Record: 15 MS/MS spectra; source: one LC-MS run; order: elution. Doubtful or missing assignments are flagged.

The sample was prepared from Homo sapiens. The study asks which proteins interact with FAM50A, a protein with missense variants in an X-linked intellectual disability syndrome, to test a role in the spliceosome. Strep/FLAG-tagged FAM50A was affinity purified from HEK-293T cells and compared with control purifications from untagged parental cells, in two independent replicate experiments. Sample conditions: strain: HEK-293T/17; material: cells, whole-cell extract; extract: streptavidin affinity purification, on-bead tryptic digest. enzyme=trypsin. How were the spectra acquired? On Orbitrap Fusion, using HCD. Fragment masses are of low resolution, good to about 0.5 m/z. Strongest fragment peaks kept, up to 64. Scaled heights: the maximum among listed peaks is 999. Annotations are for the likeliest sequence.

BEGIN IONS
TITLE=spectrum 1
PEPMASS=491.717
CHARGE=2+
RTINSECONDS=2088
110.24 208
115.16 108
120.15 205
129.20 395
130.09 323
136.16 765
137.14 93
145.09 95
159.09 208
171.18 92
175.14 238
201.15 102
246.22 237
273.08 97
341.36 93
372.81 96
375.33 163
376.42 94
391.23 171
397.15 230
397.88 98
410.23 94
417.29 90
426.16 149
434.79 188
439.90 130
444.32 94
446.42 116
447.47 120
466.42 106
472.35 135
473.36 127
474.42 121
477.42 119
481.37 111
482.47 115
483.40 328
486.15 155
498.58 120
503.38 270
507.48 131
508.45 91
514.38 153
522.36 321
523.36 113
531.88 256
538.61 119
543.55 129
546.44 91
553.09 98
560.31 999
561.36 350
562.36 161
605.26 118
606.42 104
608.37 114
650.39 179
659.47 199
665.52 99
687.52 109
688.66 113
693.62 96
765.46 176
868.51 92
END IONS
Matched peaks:
175.14 y1 +R
391.23 y3 +IC
522.36 y4 +M
650.39 y5 +K
765.46 y6 +D
868.51 y7 +C
434.79 y7(2+)
201.15 b2-17
523.36 y4 M+1
Shortlist:
  NCDKMICR, 0.90

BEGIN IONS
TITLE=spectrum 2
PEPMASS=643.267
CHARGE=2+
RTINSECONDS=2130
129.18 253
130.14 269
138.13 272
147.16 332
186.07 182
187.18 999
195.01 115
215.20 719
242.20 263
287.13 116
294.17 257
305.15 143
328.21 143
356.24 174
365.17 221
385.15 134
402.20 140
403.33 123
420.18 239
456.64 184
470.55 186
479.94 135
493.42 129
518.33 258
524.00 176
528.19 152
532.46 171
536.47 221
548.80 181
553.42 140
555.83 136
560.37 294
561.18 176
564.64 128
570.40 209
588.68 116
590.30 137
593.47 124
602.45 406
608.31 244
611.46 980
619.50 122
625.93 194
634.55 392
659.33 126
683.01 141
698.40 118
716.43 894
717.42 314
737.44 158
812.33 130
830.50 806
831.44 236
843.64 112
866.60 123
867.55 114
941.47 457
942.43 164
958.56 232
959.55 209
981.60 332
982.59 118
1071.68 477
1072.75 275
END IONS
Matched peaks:
147.16 y1 +K
294.17 y2 +F
365.17 y3 +A
493.42 y4 +K
608.31 y5 +D
737.44 y6 +E
866.60 y7 +E
981.60 y8 +D
305.15 b2 +(+27.99)-EM(+15.99)
420.18 b3 +D
129.18 y1-18
590.30 y5-18
287.13 b2-18
402.20 b3-18
130.14 a1 or y1-17
634.55 p-18(2+)
982.59 y8 M+1
Shortlist:
  (+27.99)-EM(+15.99)DEEDKAFK, 0.80
  none of these, 0.20

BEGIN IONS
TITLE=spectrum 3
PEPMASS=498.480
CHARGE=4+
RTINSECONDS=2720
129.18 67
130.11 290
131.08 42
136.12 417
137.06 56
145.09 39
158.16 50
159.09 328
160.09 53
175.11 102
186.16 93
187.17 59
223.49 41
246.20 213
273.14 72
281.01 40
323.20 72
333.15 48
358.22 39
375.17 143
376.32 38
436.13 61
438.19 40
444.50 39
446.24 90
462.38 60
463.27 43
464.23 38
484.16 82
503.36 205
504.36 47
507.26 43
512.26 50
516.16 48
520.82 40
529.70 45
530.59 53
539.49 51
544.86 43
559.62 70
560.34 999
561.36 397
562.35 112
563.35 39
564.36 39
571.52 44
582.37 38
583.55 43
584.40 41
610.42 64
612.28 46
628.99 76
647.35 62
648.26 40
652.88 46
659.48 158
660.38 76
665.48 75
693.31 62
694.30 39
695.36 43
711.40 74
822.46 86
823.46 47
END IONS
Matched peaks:
175.11 y1 +R
246.20 y2 +A
375.17 y3 +E
446.24 y4 +A
503.36 y5 +G
560.34 y6 +G
659.48 y7 +V
822.46 y8 +Y
186.16 b2 +NA
323.20 b3 +H
582.37 b6 +SAT
711.40 b7 +T(+27.99)
358.22 y3-17
693.31 b7-18
484.16 b9-18(2+) or b9-17(2+)
136.12 immonium Y
159.09 immonium W
376.32 y3 M+1
561.36 y6 M+1
660.38 y7 M+1
823.46 y8 M+1
Shortlist:
  NAHSATT(+27.99)WSGQYVGGAEAR, 0.45
  NAHS(+27.99)ATTWSGQYVGGAEAR, 0.15
  NAHSAT(+27.99)TWSGQYVGGAEAR, 0.15
  NAHSATTWS(+27.99)GQYVGGAEAR, 0.05
  none of these, 0.20
Too few site-determining ions to place the modification firmly.

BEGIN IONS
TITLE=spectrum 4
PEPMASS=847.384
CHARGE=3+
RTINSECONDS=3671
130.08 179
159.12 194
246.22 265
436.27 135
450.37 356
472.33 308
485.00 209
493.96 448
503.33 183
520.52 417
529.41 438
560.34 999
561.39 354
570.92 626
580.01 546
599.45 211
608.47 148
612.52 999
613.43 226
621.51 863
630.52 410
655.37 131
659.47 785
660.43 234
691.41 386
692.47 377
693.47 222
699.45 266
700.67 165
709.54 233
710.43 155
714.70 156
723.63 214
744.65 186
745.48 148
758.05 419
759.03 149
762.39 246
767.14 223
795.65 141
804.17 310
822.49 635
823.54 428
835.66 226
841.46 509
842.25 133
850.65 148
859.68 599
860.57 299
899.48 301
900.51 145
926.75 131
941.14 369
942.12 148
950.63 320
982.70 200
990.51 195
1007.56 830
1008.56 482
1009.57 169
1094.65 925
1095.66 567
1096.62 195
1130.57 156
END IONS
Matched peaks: none
Shortlist: none found

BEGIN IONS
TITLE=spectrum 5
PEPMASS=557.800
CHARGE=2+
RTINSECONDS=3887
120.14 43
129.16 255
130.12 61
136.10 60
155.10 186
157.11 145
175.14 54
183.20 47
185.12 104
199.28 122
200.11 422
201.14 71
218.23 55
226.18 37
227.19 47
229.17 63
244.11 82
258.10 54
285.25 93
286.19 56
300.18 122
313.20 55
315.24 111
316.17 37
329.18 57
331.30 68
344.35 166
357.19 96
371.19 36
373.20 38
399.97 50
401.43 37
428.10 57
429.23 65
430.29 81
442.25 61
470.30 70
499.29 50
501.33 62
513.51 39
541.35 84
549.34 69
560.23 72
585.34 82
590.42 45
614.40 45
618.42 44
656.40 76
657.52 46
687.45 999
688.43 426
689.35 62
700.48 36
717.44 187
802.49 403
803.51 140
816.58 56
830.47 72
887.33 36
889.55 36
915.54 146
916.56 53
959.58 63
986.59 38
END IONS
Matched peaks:
218.23 y2 +AK
331.30 y3 +L
430.29 y4 +V
590.42 y6 +GC
687.45 y7 +P
344.35 y7(2+)
802.49 y8 +D
915.54 y9 +L
986.59 y10 +A
129.16 b2 +GA
200.11 b3 +A
313.20 b4 +L
285.25 a4
688.43 y7 M+1
803.51 y8 M+1
916.56 y9 M+1
Shortlist:
  GAALDPGCVLAK, 0.90

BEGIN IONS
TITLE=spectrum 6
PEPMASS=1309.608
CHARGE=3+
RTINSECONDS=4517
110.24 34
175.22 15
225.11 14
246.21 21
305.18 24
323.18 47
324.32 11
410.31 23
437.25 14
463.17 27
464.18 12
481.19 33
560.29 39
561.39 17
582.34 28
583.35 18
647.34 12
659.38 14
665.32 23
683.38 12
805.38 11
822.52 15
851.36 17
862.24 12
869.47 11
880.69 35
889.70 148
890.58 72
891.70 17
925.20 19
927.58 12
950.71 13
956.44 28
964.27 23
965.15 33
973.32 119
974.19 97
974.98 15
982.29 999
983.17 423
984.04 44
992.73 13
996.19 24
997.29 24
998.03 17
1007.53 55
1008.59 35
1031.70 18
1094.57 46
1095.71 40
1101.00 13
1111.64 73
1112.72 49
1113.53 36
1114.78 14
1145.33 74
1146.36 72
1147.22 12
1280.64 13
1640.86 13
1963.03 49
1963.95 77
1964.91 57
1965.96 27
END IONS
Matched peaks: none
Shortlist: no confident match

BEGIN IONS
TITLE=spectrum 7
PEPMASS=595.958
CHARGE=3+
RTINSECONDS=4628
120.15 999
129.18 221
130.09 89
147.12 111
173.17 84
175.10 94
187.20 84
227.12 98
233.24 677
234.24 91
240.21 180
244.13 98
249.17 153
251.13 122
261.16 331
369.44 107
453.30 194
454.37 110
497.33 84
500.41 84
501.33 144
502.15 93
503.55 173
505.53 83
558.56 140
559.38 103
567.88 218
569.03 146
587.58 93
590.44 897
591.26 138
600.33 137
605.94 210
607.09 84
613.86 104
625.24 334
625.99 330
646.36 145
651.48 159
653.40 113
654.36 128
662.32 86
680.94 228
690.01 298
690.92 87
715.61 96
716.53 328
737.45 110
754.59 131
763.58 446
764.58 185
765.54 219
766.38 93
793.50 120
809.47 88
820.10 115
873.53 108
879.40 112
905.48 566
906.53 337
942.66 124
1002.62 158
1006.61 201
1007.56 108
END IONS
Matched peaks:
175.10 y1 +R
501.33 y3 +YY
600.33 y4 +V
737.45 y5 +H
369.44 y5(2+)
905.48 y7 +PA
453.30 y7(2+)
1006.61 y8 +T
567.88 y9(2+) +Q
625.24 y10(2+) +N(+0.98)
690.01 y11(2+) +E
763.58 y12(2+) +F
820.10 y13(2+) +L
261.16 b2 +FL
233.24 a2
120.15 immonium F
906.53 y7 M+1
1007.56 y8 M+1
Shortlist:
  FLFEN(+0.98)QTPAHVYYR, 0.85
  FLFENQ(+0.98)TPAHVYYR, 0.10
Too few site-determining ions to place the modification firmly.
Mods: deamidation on N5; Cleavages seen: 11 of 13

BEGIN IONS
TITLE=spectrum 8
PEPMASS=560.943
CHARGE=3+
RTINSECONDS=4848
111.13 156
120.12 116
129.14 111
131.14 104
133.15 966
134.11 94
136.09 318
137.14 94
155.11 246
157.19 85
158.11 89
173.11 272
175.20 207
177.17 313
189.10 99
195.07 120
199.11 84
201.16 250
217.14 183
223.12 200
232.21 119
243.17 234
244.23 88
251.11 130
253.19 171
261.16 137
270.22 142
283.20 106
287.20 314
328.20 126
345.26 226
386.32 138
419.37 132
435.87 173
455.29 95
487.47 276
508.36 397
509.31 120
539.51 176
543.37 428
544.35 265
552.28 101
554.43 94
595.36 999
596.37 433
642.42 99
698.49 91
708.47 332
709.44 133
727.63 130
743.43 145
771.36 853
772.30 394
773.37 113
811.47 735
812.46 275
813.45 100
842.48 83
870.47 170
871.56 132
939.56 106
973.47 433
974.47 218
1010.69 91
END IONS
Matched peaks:
175.20 y1 +R
232.21 y2 +G
345.26 y3 +L
173.11 y3(2+)
508.36 y4 +Y
595.36 y5 +S
708.47 y6 +I
811.47 y7 +C
270.22 b2 +LR
642.42 b6
771.36 b7 +E
386.32 b7(2+)
870.47 b8 +V
435.87 b8(2+)
973.47 b9 +C
487.47 b9(2+)
157.19 y1-18
158.11 y1-17
328.20 y3-17
253.19 b2-17
136.09 immonium Y
509.31 y4 M+1
596.37 y5 M+1
709.44 y6 M+1
772.30 b7 M+1
812.46 y7 M+1
974.47 b9 M+1
Shortlist:
  LRPGDCEVCISYLGR, 0.90

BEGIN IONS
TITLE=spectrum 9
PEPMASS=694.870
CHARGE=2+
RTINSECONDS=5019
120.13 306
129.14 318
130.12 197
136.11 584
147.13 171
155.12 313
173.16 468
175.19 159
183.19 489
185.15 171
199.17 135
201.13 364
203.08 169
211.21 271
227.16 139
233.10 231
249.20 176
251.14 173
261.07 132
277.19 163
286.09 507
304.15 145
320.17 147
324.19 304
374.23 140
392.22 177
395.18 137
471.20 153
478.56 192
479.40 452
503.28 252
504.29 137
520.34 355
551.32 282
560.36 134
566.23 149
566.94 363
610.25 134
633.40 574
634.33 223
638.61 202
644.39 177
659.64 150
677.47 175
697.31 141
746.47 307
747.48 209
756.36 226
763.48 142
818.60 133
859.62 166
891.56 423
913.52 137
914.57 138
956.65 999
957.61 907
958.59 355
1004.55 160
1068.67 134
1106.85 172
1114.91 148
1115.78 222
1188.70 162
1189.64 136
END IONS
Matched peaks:
147.13 y1 +K
261.07 y2 +N
392.22 y3 +M
520.34 y4 +Q
633.40 y5 +I
746.47 y6 +I
859.62 y7 +L
956.65 y8 +P
1188.70 y10 +CE
638.61 y11(2+) +S
201.13 b2 +IS
304.15 b3 +C
756.36 b7
129.14 y1-18
374.23 y3-18
503.28 y4-17
1068.67 y9-17
183.19 b2-18
286.09 b3-18
173.16 a2
634.33 y5 M+1
1189.64 y10 M+1
Shortlist:
  ISCEPLIIQMNK, 0.90

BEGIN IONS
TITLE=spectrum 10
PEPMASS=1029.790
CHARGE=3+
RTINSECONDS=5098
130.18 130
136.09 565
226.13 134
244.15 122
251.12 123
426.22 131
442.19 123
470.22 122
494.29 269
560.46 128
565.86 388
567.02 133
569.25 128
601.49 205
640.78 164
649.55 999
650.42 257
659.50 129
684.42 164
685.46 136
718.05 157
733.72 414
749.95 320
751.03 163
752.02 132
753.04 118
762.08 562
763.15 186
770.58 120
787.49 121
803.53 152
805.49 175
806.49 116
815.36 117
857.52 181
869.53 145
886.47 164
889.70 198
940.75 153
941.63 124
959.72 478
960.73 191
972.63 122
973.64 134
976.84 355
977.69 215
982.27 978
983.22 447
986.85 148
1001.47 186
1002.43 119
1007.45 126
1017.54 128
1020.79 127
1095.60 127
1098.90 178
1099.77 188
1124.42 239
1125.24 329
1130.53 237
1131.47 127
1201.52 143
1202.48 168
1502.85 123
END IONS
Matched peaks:
494.29 y4
770.58 y6 +YL
857.52 y7 +S
649.55 y11(2+)
733.72 y13(2+) +PA
762.08 y14(2+) +G
1202.48 y22(2+)
470.22 b4
569.25 b5 +V
684.42 b6 +D
815.36 b7 +M
886.47 b8 +A
1001.47 b9 +D
1130.53 b10 +E
565.86 b10(2+)
1201.52 b11 +A
601.49 b11(2+)
130.18 y1-17
1095.60 y9-18
136.09 immonium Y
1002.43 b9 M+1
1131.47 b10 M+1
Shortlist:
  NSMHVDMADEAYSIGPAPSQQSYLSMEK selected as M+1, 0.90
Mods: none; Cleavages seen: 14 of 27

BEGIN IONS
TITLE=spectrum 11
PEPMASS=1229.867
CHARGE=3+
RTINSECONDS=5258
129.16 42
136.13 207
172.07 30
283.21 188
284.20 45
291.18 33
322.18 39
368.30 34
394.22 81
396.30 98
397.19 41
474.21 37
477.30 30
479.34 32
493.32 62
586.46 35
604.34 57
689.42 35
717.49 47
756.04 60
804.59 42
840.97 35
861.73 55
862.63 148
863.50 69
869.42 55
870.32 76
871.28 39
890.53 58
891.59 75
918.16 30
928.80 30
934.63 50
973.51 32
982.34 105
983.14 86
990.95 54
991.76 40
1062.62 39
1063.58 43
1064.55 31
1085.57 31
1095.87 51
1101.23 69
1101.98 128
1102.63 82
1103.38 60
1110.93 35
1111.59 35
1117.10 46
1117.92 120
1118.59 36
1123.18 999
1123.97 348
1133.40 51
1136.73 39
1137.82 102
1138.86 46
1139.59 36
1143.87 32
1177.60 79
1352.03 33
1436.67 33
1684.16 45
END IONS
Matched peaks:
291.18 y3 +SGK
394.22 y4 +C
493.32 y5 +V
689.42 y7 +PV
890.53 y10 +SGG
1062.62 y12 +GD
840.97 y18(2+)
869.42 y19(2+) +G
322.18 b3 +SAY
604.34 b6 +PGQ
717.49 b7 +I
129.16 y1-18
982.34 y21-17(2+)
586.46 b6-18
136.13 immonium Y
Shortlist:
  SAYPGQITSNM[+15.9949]FCAGYLEGGKDSCQGDSGGPVVCSGK selected as M+1, 0.75
  SAYPGQITSNM[+15.9949]FCAGYLEGGKDSCQ[+0.9840]GDSGGPVVCSGK, 0.05
  none of these, 0.20
Either deamidation, or the instrument picked a heavier isotope.

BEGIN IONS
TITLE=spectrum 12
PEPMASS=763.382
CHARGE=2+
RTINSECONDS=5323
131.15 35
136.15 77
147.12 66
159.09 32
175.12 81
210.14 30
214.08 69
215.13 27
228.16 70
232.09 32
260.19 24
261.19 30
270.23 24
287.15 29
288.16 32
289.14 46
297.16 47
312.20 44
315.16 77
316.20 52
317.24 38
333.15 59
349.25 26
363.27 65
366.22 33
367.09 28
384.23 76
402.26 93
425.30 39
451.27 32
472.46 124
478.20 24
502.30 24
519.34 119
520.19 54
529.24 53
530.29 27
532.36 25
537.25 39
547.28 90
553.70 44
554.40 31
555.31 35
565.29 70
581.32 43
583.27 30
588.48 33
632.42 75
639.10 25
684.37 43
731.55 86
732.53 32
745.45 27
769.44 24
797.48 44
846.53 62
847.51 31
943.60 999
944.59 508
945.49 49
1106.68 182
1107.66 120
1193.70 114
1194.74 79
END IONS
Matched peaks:
260.19 y2 +LK
363.27 y3 +C
519.34 y4 +K[+27.9949]
632.42 y5 +L
731.55 y6 +V
846.53 y7 +D
943.60 y8 +P
472.46 y8(2+)
1106.68 y9 +Y
1193.70 y10 +S
175.12 b2 +SS
232.09 b3 +G
333.15 b4 +T
583.27 b6 +SY
502.30 y4-17
214.08 b3-18
315.16 b4-18
402.26 b5-18
565.29 b6-18
555.31 a6
136.15 immonium Y
520.19 y4 M+1
732.53 y6 M+1
847.51 y7 M+1
944.59 y8 M+1
1107.66 y9 M+1
1194.74 y10 M+1
Shortlist:
  SSGTSYPDVLK[+27.9949]CLK, 0.40
  none of these, 0.60

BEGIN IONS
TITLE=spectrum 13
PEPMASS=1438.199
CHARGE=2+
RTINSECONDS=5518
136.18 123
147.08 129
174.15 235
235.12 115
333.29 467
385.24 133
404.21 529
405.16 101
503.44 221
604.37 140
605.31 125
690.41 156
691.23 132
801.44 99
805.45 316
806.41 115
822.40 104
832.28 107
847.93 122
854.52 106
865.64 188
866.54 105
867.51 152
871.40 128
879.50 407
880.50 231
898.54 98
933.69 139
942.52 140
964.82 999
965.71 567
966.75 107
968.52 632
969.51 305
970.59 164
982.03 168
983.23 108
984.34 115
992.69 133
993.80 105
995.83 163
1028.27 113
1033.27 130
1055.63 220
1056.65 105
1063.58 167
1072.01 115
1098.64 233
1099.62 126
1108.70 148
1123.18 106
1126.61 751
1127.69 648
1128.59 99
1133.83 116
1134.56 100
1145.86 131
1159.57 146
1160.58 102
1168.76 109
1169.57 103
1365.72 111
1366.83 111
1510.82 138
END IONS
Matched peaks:
147.08 y1 +K
333.29 y2 +W
404.21 y3 +A
503.44 y4 +V
604.37 y5 +T
822.40 y6 +W(+31.99)
879.50 y7 +G
992.69 y8 +L
1063.58 y9 +A
1365.72 y13
690.41 b6
968.52 b8 +YD
1055.63 b9 +S
1126.61 b10 +A
1510.82 b14
942.52 b19(2+)
805.45 y6-17
235.12 a2
1098.64 a10
405.16 y3 M+1
806.41 y6-17 M+1
880.50 y7 M+1
969.51 b8 M+1
993.80 y8 M+1
1056.65 b9 M+1
1127.69 b10 M+1
1366.83 y13 M+1
Shortlist:
  YVLTGRYDSAPATDGSGTALGW(+31.99)TVAWK, 0.90
Mods: dioxidation on W22; Cleavages seen: 14 of 26

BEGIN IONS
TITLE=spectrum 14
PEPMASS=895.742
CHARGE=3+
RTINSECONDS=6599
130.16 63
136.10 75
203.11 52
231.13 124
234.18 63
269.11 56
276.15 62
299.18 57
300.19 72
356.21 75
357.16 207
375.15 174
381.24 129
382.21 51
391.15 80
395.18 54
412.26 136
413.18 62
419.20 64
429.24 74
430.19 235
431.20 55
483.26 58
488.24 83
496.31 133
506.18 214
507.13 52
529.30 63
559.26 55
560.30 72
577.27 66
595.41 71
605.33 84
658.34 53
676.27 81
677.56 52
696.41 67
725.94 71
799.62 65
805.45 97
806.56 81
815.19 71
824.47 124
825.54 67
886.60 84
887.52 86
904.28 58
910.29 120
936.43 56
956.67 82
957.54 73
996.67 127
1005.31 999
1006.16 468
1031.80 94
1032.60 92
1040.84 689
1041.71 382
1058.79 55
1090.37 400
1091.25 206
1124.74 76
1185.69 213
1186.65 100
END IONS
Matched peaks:
234.18 y2 +SK
381.24 y3 +F
496.31 y4 +D
595.41 y5 +V
886.60 y8 +SGF
1185.69 y11 +PMA
725.94 y13(2+) +HQ
956.67 y17(2+)
1005.31 y18(2+) +P
1040.84 y19(2+) +A
1090.37 y20(2+) +V
231.13 b2 +DD
375.15 b4 +SG
506.18 b5 +M
605.33 b6 +V
676.27 b7 +A
130.16 y1-17
1031.80 y19-18(2+)
300.19 b3-18
357.16 b4-18
488.24 b5-18
658.34 b7-18
203.11 a2
507.13 b5 M+1
1186.65 y11 M+1
Shortlist:
  DDSGMVAPSNIFHQPMASGFVDFSK selected as M+1, 0.85
  none of these, 0.15
Mods: none; Cleavages seen: 13 of 24

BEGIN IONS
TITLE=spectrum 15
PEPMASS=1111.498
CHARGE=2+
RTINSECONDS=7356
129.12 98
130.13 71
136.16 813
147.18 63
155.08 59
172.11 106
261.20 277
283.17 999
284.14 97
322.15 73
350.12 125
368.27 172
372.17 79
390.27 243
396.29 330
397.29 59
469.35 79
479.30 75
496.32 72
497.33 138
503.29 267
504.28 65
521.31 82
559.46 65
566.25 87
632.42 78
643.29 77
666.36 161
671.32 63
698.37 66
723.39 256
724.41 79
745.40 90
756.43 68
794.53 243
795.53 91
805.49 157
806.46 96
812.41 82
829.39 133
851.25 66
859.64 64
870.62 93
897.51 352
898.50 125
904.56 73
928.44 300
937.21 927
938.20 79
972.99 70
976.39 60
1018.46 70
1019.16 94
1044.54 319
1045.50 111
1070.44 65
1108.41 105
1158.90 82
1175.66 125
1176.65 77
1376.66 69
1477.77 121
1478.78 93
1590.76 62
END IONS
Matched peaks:
147.18 y1 +K
261.20 y3 +GG
390.27 y4 +E
503.29 y5 +L
666.36 y6 +Y
723.39 y7 +G
794.53 y8 +A
897.51 y9 +C
1044.54 y10 +F
1175.66 y11 +M
1376.66 y13 +SN
1477.77 y14 +T
1590.76 y15 +I
937.21 y18(2+) +PGQ
1018.46 y19(2+) +Y
350.12 b3 +[+27.9949]-SAY
504.28 b5 +PG
632.42 b6 +Q
745.40 b7 +I
129.12 y1-18
372.17 y4-18
829.39 b8-17
322.15 a3
136.16 immonium Y
724.41 y7 M+1
795.53 y8 M+1
898.50 y9 M+1
1045.50 y10 M+1
1176.65 y11 M+1
1478.78 y14 M+1
Shortlist:
  [+27.9949]-SAYPGQITSNMFCAGYLEGGK, 0.20
  S[+27.9949]AYPGQITSNMFCAGYLEGGK, 0.20
  none of these, 0.60
Too few site-determining ions to place the modification firmly.